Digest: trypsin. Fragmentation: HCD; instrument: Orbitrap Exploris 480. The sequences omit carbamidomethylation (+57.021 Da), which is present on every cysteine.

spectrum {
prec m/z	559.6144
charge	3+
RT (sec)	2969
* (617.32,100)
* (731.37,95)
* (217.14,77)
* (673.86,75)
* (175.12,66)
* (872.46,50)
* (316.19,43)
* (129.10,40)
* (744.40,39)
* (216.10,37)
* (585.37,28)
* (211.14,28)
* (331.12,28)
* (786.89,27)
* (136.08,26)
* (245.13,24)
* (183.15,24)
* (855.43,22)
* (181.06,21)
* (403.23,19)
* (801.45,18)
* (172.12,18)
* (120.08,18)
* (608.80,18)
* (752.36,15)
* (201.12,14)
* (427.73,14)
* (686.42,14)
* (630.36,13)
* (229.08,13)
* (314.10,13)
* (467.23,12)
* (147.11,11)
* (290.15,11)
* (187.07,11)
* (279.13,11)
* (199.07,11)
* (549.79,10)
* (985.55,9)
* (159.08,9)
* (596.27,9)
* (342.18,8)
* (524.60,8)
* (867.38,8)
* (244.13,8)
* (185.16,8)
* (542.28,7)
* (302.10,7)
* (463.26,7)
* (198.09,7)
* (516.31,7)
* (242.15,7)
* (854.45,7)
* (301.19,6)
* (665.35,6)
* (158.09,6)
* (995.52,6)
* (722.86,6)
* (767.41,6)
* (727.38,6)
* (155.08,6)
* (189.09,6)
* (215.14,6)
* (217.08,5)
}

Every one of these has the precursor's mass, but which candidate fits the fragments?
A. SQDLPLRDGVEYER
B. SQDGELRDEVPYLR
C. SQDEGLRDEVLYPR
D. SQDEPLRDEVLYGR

Candidate A, SQDLPLRDGVEYER. Ion types: b and y; matched: 10 for A, 5 for B, 5 for C and 5 for D.

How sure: 0.99
Annotation:
* 136.08 = immonium Y
* 158.09 = y(1)-NH3
* 175.12 = y(1)
* 183.15 = int(LP-CO)
* 198.09 = b(2)-H2O
* 199.07 = b(2)-NH3
* 211.14 = int(LP)
* 216.10 = b(2)
* 314.10 = b(3)-NH3
* 331.12 = b(3)
* 467.23 = y(3)
* 596.27 = y(4)
* 608.80 = y(10)-NH3^2
* 617.32 = y(10)^2
* 673.86 = y(11)^2
* 722.86 = y(12)-NH3^2
* 731.37 = y(12)^2
* 752.36 = y(6)
* 786.89 = y(13)-NH3^2
* 867.38 = y(7)